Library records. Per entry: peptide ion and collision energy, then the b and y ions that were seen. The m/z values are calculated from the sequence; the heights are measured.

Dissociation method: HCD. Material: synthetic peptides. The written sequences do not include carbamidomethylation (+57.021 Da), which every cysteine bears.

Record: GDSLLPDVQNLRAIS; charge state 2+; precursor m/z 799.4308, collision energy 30
(106.050,1) y_1
(173.056,1) b_2
(219.134,1) y_2
(260.088,16) b_3
(373.172,24) b_4
(446.272,4) y_4
(486.256,11) b_5
(556.807,19) y_10++
(559.356,2) y_5
(583.309,1) b_6
(613.349,5) y_11++
(673.399,4) y_6
(690.367,1) b_13++
(746.910,1) b_14++
(797.404,1) b_8
(801.458,7) y_7
(900.526,11) y_8
(1015.553,3) y_9
(1112.606,100) y_10
(1225.690,7) y_11
(1308.691,1) b_12
(1338.774,1) y_12
(1379.728,1) b_13

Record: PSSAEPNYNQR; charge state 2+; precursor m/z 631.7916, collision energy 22
(175.119,1) y_1
(185.092,12) b_2
(272.124,7) b_3
(303.178,1) y_2
(343.161,11) b_4
(396.193,5) y_6++
(417.220,3) y_3
(460.715,1) y_7++
(472.204,65) b_5
(539.749,1) y_9++
(569.257,1) b_6
(580.284,3) y_4
(583.265,4) y_10++
(694.327,3) y_5
(791.379,100) y_6
(846.363,1) b_8
(920.422,18) y_7
(991.459,8) y_8
(1078.491,18) y_9
(1088.464,1) b_10
(1165.523,10) y_10

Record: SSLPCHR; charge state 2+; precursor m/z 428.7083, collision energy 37
(175.071,13) b_2
(175.119,32) y_1
(285.134,29) y_4++
(312.178,15) y_2
(472.209,27) y_3
(569.261,100) y_4
(682.345,7) y_5
(769.377,2) y_6

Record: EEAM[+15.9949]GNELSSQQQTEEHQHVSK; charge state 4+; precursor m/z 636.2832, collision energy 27
(147.113,1) y_1
(234.145,4) y_2
(259.092,2) b_2
(330.130,1) b_3
(333.213,1) y_3
(450.885,1) y_11+++
(470.272,2) y_4
(477.165,2) b_4
(493.571,2) y_12+++
(497.241,1) y_8++
(522.582,6) y_13+++
(547.765,3) y_9++
(551.592,5) y_14+++
(589.287,2) y_15+++
(598.331,1) y_5
(611.794,6) y_10++
(648.229,4) b_6
(675.823,17) y_11++
(735.390,1) y_6
(738.334,1) y_19+++
(739.853,11) y_12++
(762.013,3) y_20+++
(777.272,30) b_7
(783.369,37) y_13++
(826.885,100) y_14++
(864.432,1) y_7
(883.427,11) y_15++
(890.356,3) b_8
(947.948,2) y_16++
(1033.480,2) y_18++
(1094.522,3) y_9
(1222.581,1) y_10

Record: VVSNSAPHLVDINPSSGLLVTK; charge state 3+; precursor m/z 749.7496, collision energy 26
(147.113,2) y_1
(199.144,41) b_2
(248.160,7) y_2
(286.176,4) b_3
(347.229,4) y_3
(396.704,1) b_8++
(400.219,1) b_4
(451.271,35) y_9++
(453.246,2) b_9++
(460.313,4) y_4
(487.251,2) b_5
(508.293,6) y_10++
(558.288,2) b_6
(560.293,8) b_11++
(616.835,2) b_12++
(630.419,6) y_6
(673.857,5) b_13++
(717.451,9) y_7
(765.899,1) b_15++
(792.400,1) b_8
(796.954,2) y_15++
(804.483,9) y_8
(845.480,18) y_16++
(880.999,4) y_17++
(894.468,1) b_18++
(901.535,57) y_9
(905.484,2) b_9
(924.515,8) y_18++
(981.536,10) y_19++
(1004.552,3) b_10
(1015.578,11) y_10
(1025.052,100) y_20++
(1074.587,8) y_21++
(1119.579,9) b_11
(1128.662,3) y_11
(1232.663,7) b_12
(1243.689,7) y_12
(1342.758,5) y_13
(1346.706,10) b_13
(1455.842,1) y_14
(1689.953,1) y_16

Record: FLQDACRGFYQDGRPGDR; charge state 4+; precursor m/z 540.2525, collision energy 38
(175.119,46) y_1
(222.614,5) y_4++
(261.160,9) b_2
(329.175,100) y_6++
(389.218,3) b_3
(444.220,30) y_4
(450.718,3) y_8++
(475.232,6) y_12+++
(528.576,5) y_13+++
(532.249,11) y_9++
(552.255,37) y_14+++
(590.597,18) y_15+++
(633.283,70) y_16+++
(634.294,33) y_11++
(657.343,4) y_6
(670.978,21) y_17+++

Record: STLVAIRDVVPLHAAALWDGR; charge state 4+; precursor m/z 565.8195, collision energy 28
(175.119,1) y_1
(189.087,22) b_2
(232.140,15) y_2
(302.171,3) b_3
(347.167,2) y_3
(401.239,3) b_4
(402.884,1) y_11+++
(498.754,14) y_9++
(533.247,7) y_4
(597.000,5) y_16+++
(603.823,11) y_11++
(620.680,36) y_17+++
(646.331,7) y_5
(653.357,4) y_12++
(653.702,65) y_18+++
(691.397,100) y_19+++
(702.891,2) y_13++
(717.368,10) y_6
(725.080,6) y_20+++
(760.404,2) y_14++
(788.405,12) y_7
(859.442,13) y_8
(864.512,3) b_17++
(996.501,2) y_9
(1206.638,1) y_11

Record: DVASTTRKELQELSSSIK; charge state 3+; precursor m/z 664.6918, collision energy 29
(147.113,28) y_1
(215.103,45) b_2
(260.197,9) y_2
(286.140,12) b_3
(347.229,3) y_3
(373.172,3) b_4
(434.261,3) y_4
(446.243,2) y_8++
(494.757,4) b_9++
(521.293,7) y_5
(551.299,5) b_10++
(615.328,3) b_11++
(631.354,2) y_11++
(634.377,8) y_6
(679.849,3) b_12++
(736.391,4) b_13++
(759.928,9) y_13++
(763.420,10) y_7
(810.452,18) y_14++
(853.968,48) y_15++
(859.463,2) b_8
(866.939,4) b_16++
(889.486,100) y_16++
(891.478,6) y_8
(923.481,4) b_17++
(1004.562,4) y_9

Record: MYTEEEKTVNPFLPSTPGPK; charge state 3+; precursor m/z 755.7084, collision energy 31
(147.113,3) y_1
(244.166,5) y_2
(295.111,13) b_2
(342.190,13) y_7++
(396.159,5) b_3
(398.240,27) y_4
(398.732,2) y_8++
(499.287,3) y_5
(520.792,6) y_10++
(586.320,6) y_6
(613.274,5) b_10++
(661.800,5) b_11++
(683.372,100) y_7
(735.334,2) b_12++
(796.456,23) y_8
(806.441,3) y_15++
(870.962,3) y_16++
(935.483,3) y_17++
(943.525,7) y_9
(986.007,9) y_18++
(1012.429,4) b_8
(1040.578,22) y_10
(1067.539,2) y_19++
(1111.498,3) b_9
(1154.620,5) y_11
(1225.541,11) b_10
(1253.689,2) y_12
(1354.737,3) y_13

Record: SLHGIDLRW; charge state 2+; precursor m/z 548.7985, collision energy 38
(201.123,6) b_2
(205.097,13) y_1
(338.182,18) b_3
(361.198,4) y_2
(395.204,7) b_4
(448.741,59) y_7++
(474.282,86) y_3
(508.288,2) b_5
(589.309,11) y_4
(623.315,4) b_6
(702.393,11) y_5
(736.399,1) b_7
(759.415,100) y_6
(896.474,23) y_7

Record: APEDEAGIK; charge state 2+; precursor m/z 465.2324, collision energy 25
(147.113,3) y_1
(169.097,7) b_2
(298.140,2) b_3
(317.218,1) y_3
(388.255,1) y_4
(413.167,1) b_4
(429.714,100) y_8++
(517.298,1) y_5
(542.209,1) b_5
(632.325,6) y_6
(670.268,1) b_7
(761.368,18) y_7
(783.352,1) b_8
(858.420,5) y_8

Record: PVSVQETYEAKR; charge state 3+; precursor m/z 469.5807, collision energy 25
(175.119,4) y_1
(197.128,20) b_2
(284.160,2) b_3
(303.214,3) y_2
(333.682,5) y_5++
(374.251,6) y_3
(383.229,2) b_4
(384.206,7) y_6++
(448.727,3) y_7++
(503.294,12) y_4
(511.287,4) b_5
(512.757,15) y_8++
(562.291,10) y_9++
(605.807,100) y_10++
(640.330,9) b_6
(655.341,27) y_11++
(666.357,15) y_5
(741.378,4) b_7
(767.405,8) y_6
(896.447,9) y_7
(1024.506,5) y_8